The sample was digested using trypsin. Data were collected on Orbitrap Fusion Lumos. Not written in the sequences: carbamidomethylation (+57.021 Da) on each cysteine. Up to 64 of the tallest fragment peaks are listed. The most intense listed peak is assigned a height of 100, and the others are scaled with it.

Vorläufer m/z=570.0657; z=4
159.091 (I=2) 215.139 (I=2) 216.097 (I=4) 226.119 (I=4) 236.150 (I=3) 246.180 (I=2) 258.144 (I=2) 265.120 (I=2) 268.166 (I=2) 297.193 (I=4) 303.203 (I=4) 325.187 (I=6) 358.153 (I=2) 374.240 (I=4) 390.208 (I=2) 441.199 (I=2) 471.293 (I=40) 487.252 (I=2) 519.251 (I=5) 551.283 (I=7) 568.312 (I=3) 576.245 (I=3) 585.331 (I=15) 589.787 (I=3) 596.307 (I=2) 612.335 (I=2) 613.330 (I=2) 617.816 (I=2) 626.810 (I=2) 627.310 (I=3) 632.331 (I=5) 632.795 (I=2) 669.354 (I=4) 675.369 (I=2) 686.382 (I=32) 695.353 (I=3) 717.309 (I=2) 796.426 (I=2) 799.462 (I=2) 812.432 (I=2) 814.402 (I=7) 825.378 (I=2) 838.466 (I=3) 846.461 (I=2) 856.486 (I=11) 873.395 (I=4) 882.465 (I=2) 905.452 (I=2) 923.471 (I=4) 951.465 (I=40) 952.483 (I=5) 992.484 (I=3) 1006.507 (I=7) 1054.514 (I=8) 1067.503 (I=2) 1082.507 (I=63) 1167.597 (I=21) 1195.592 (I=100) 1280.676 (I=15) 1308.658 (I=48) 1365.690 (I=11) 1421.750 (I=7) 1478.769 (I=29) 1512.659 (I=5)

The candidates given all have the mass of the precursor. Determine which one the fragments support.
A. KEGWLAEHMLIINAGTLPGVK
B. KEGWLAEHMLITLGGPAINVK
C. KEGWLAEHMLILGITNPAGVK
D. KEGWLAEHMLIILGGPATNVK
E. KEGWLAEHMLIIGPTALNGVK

KEGWLAEHMLILGITNPAGVK, listed as C. Matching the b and y ions to the spectrum gives 10 for A, 7 for B, 18 for C, 11 for D and 12 for E.

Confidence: confident, 99%
Ions assigned: y2 +VK (246.180), y3 +G (303.203), y4 +A (374.240), y5 +P (471.293), y5++ (236.150), y6 +N (585.331), y7 +T (686.382), y8 +I (799.462), y9 +G (856.486), b2 +KE (258.144), b7 (814.402), b8 +H (951.465), b9 +M (1082.507), b10 +L (1195.592), b11 +I (1308.658), b12 +L (1421.750), b13 +G (1478.769), b14++ +I (796.426), y6-NH3 (568.312), y7-NH3 (669.354), y9-H2O (838.466), b10-NH3++ (589.787), a8 (923.471), a9 (1054.514), a10 (1167.597), a11 (1280.676), internal IT (215.139), internal TN (216.097), internal PAG (226.119), internal PAGV (325.187), imm(W) (159.091)